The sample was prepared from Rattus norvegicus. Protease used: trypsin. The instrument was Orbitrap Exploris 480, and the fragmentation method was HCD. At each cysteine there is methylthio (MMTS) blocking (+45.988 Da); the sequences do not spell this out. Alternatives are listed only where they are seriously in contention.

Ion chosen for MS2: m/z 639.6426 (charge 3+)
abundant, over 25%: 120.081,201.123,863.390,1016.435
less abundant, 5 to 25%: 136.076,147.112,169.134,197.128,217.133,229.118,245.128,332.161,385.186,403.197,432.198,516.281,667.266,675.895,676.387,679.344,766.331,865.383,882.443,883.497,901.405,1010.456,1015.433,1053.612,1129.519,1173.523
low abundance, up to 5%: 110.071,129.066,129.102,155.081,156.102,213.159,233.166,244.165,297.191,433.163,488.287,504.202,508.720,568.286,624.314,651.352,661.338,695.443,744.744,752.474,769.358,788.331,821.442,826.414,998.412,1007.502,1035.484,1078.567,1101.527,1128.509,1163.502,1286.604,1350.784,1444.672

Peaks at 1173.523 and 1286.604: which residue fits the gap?
A gap of 113.081 fits leucine or isoleucine (L/I), residue mass 113.084.

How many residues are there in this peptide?
Residues: 16.

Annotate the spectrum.
m/z 110.07: imm. H
m/z 120.08: imm. F
m/z 129.10: y(1)-H2O
m/z 136.08: imm. Y
m/z 147.11: y(1)
m/z 169.13: int(PV-CO)
m/z 197.13: int(PV)
m/z 201.12: a(2)
m/z 217.13: int(PF-CO)
m/z 229.12: b(2)
m/z 245.13: int(PF)
m/z 332.16: int(PFS)
m/z 403.20: int(PFSA)
m/z 432.20: y(7)++
m/z 433.16: y(3)
m/z 504.20: y(4)
m/z 516.28: int(PFSAI)
m/z 568.29: int(PVYAH)
m/z 667.27: y(5)
m/z 679.34: int(PFSAIY)
m/z 766.33: y(6)
m/z 863.39: y(7)
m/z 1010.46: y(8)
m/z 1173.52: y(9)
m/z 1286.60: y(10)
m/z 1444.67: y(12)

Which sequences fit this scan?
DIPFSAIYFPVYAHCK (0.99)

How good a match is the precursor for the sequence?
Theory gives m/z 639.6406; the error is then +3.1 ppm.